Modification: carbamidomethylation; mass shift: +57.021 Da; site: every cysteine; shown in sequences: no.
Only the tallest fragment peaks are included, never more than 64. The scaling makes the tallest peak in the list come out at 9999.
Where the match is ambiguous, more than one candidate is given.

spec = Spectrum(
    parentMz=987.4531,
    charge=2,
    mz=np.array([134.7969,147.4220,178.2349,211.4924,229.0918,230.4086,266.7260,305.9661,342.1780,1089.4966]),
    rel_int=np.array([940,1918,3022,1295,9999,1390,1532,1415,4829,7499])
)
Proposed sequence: NNIWELDPSNPDNNGFK - 0.60
Peak assignments: b2 (229.09); y10 (1089.50); b3 (342.18)

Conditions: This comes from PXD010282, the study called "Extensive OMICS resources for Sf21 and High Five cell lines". Species listed for the study: Spodoptera frugiperda and Trichoplusia ni. Protease used: trypsin. The peak lists were processed by MaxQuant, which moves fragments of known charge to their 1+ m/z.